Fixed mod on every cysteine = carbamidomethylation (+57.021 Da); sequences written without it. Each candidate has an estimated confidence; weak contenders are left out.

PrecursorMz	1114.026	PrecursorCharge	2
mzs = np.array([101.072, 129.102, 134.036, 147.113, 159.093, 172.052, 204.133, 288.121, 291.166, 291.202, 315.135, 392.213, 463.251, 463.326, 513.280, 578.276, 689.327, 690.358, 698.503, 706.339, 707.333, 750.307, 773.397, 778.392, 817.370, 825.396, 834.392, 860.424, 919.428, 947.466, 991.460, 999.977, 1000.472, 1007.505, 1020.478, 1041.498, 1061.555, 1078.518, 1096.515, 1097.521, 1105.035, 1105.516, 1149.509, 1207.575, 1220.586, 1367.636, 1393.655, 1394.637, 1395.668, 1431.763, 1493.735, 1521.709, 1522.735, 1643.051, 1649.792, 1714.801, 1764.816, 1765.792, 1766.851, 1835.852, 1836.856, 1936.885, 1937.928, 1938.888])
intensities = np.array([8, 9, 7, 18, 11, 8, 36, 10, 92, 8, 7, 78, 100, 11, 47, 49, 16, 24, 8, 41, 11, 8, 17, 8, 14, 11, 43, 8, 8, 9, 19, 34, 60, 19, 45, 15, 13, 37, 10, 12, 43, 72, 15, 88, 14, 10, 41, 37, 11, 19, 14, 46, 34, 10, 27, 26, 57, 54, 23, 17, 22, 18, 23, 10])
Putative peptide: VEQRPYSFAEWQQDATSGK
Reliability: almost certain
Modified residues: none
Calculated mass: 2226.0342 Da
Matched intensity: 75%
Precursor neutral mass: 2226.037 Da
Labelled peaks: y5 = 463.251 | y3 = 291.166 | b10 = 1207.575 | y4 = 392.213 | prec-NH3++ = 1105.516 | y17++ isotope = 1000.472 | b14 = 1764.816 | y6 = 578.276 | b4 = 513.280 | b12 = 1521.709 | y9 = 1020.478 | prec-H2O++ = 1105.035 | y8 = 834.392 | b11 = 1393.655 | y7 = 706.339 | b9 = 1078.518 | y2 = 204.133 | y17++ = 999.977 | b13 = 1649.792 | y15 = 1714.801 | b15 isotope = 1836.856 | y17-NH3++ = 991.460 | b8 = 1007.505 | y1 = 147.113 | b16 = 1936.885 | b15 = 1835.852 | b6 = 773.397 | y10 = 1149.509 | y8-NH3 = 817.370 | Imm-W = 159.093 | b13++ = 825.396 | y12 = 1367.636 | internal-DAT = 288.121 | y1-H2O = 129.102 | b7 = 860.424 | Imm-Q = 101.072

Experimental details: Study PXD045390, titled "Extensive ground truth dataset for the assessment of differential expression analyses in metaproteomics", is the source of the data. Enzyme used for proteolysis: trypsin. The fragmentation method was HCD, and the measurements were made on Orbitrap Exploris 480.